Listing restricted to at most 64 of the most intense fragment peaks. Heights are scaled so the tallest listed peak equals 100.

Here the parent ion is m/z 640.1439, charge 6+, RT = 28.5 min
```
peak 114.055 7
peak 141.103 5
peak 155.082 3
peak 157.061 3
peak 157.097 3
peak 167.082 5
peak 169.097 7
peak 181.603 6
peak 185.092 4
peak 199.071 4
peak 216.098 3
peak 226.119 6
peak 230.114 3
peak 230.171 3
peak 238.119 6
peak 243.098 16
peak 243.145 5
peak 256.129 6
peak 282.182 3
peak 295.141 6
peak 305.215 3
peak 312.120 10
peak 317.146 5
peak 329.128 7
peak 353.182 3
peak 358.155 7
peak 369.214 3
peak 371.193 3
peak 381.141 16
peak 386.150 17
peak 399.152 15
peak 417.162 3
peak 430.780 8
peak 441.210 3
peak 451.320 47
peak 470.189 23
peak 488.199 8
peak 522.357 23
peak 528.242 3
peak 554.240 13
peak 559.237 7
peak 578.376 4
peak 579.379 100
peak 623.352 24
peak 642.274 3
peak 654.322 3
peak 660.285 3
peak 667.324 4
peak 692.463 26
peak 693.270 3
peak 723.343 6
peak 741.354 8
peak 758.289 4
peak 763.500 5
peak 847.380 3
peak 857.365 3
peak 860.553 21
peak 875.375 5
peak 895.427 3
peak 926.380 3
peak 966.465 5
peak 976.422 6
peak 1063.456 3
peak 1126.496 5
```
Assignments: 451.320 -> y1 +K(tmtpro) | 522.357 -> y2 +A | 579.379 -> y3 +G | 692.463 -> y4 +L | 763.500 -> y5 +A | 860.553 -> y6 +P | 430.780 -> y6^2 | 623.352 -> y10^2 | 114.055 -> b1 +(ac)-A | 243.098 -> b2 +E | 417.162 -> b4 +SS | 488.199 -> b5 +A | 559.237 -> b6 +A | 660.285 -> b7 +T | 875.375 -> b9 +QS | 312.120 -> b3-H2O | 399.152 -> b4-H2O | 470.189 -> b5-H2O | 642.274 -> b7-H2O | 857.365 -> b9-H2O | 847.380 -> a9 | 141.103 -> internal-PA-CO | 155.082 -> internal-PG | 157.097 -> internal-SP-CO | 167.082 -> internal-SP-H2O | 169.097 -> internal-PA | 185.092 -> internal-SP | 216.098 -> internal-QS | 226.119 -> internal-PGA | 230.114 -> internal-TQ | 238.119 -> internal-PSA-H2O | 256.129 -> internal-PSA | 282.182 -> internal-PAL | 317.146 -> internal-TQS | 329.128 -> internal-AC(cam)P | 369.214 -> internal-PSAL | 371.193 -> internal-SPSV | 386.150 -> internal-PGAC(cam) | 554.240 -> internal-PGAC(cam)PA | 305.215 -> intact tag
Suggested sequence: (ac)-AESSAATQSPSVSSSSSGAEPSALGGGGGSPGAC(cam)PALGAK(tmtpro)
Chance of being right: 0.90
Molecular formula: C150[13C]7H256N44[15N]2O63S
Precursor mass error: +1.5 ppm
Share of listed intensity explained: 80%
Cleavages seen: 14 of 39
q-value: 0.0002
Protein: Reticulon-3 (Rtn3, Q9ES97)
Position in protein: 2-41
Species: Mus musculus
Neutral mass: 3834.820 Da

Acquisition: Sample origin: Mus musculus. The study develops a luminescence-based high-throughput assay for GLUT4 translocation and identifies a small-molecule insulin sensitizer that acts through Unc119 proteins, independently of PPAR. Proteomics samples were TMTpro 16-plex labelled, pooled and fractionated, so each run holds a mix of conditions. Recorded for this sample: multiplex: pooled TMTpro-16plex channels of mixed experimental conditions. The enzyme used for digestion was trypsin. Instrument: Orbitrap Eclipse; fragmentation: HCD.